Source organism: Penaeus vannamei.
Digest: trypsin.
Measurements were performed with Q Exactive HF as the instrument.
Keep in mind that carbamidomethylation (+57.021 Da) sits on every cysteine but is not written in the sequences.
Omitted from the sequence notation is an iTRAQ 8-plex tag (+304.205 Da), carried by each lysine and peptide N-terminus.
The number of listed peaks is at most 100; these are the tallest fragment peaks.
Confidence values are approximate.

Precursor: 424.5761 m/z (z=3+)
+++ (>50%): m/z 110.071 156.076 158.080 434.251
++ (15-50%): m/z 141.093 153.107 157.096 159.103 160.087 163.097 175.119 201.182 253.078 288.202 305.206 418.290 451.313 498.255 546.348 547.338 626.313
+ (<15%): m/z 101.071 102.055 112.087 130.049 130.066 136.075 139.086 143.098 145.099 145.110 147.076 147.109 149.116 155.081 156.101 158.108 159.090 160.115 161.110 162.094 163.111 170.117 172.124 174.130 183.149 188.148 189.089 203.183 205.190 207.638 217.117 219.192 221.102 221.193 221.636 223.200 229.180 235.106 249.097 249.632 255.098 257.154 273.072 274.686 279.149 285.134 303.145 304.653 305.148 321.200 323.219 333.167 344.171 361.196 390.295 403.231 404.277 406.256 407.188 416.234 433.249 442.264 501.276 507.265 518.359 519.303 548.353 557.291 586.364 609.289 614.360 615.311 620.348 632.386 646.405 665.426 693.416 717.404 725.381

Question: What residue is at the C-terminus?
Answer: Residue: arginine (R).

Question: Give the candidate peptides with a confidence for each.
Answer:
1. EIVQHWR (confident, 98%)

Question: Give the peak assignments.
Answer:
175.119: y_1
361.196: y_2
498.255: y_3
249.632: y_3²⁺
626.313: y_4
725.381: y_5
434.251: b_1
547.338: b_2
646.405: b_3
344.171: y_2-NH3
609.289: y_4-NH3
305.148: y_4-NH3²⁺
406.256: a_1
101.071: Q immonium
102.055: E immonium
110.071: H immonium
112.087: R-NH3 immonium
159.090: W immonium

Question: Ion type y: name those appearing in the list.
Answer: y1, y2, y3, y4 and y5.

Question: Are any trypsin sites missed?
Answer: None were missed.